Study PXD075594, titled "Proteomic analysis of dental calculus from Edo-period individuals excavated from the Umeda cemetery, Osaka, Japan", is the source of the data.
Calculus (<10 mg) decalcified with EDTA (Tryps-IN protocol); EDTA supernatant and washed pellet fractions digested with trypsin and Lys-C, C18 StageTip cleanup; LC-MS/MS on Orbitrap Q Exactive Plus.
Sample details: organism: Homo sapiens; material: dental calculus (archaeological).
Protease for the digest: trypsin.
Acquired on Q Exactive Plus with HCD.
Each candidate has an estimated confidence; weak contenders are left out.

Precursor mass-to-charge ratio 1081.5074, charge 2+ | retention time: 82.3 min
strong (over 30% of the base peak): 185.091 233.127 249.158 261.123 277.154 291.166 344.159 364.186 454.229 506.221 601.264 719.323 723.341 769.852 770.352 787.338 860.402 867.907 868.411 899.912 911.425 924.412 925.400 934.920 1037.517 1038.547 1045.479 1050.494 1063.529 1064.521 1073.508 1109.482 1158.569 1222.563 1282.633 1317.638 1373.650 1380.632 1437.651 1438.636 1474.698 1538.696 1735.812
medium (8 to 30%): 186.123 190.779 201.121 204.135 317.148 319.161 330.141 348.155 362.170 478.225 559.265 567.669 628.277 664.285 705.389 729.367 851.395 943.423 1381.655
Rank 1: YLSPYTGSAIGQHWM[Oxidation]YSGK (99%)
Mods: oxidation on M15
Molecular formula: C99H140N24O29S
Calculated mass: 2160.9939 Da
Matched intensity: 67%
Backbone bonds with an ion: 14 of 18
Observed mass: 2161.000 Da
Identified fragments: 186.123 y(2)-H2O, 204.135 y(2), 249.158 a(2), 277.154 b(2), 291.166 y(3), 317.148 int TGSA, 330.141 int SPY-H2O, 344.159 int PYT-H2O, 348.155 int SPY, 362.170 int PYT, 364.186 b(3), 454.229 y(4), 506.221 int PYTGS, 601.264 y(5), 719.323 y(13)++, 723.341 y(6)-CH4SO, 769.852 y(14)++, 770.352 y(14)++ M+1, 787.338 y(6), 851.395 y(15)++, 860.402 y(7)-CH4SO, 867.907 y(16)-CH4SO++, 868.411 y(16)-CH4SO++ M+1, 899.912 y(16)++, 911.425 y(17)-CH4SO++, 924.412 y(7), 934.920 y(17)-NH3++, 943.423 y(17)++, 1045.479 y(9)-CH4SO, 1109.482 y(9), 1158.569 y(10)-CH4SO, 1222.563 y(10), 1373.650 y(13)-CH4SO, 1380.632 y(12), 1437.651 y(13), 1474.698 y(14)-CH4SO, 1538.696 y(14)